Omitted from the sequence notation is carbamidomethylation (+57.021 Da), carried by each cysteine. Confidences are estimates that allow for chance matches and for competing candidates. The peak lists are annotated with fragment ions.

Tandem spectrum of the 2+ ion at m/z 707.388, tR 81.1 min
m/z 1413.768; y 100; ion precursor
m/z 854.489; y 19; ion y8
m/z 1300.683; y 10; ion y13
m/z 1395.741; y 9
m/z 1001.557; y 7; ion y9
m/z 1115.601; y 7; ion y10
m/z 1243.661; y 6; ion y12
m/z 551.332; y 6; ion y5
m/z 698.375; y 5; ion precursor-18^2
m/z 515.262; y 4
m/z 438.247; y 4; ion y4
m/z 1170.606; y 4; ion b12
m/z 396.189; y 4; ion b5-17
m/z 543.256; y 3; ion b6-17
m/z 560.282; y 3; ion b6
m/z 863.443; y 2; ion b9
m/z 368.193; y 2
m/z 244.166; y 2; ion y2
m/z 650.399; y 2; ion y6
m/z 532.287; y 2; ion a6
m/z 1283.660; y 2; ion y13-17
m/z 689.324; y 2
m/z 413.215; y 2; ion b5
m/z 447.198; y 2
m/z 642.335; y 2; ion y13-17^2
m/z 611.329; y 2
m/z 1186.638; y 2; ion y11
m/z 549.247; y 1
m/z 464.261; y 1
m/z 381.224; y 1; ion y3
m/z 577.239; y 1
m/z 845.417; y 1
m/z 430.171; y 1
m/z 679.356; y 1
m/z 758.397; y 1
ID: IGGANFFGVLGHPK, probability 0.99
Mods: none; Theoretical neutral mass: 1412.7565 Da; Share of listed intensity explained: 87%; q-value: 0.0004; Neutral mass: 1412.761 Da

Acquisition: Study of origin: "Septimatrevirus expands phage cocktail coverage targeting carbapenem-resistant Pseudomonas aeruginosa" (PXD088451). Protease: trypsin. The instrument in this experiment was timsTOF HT.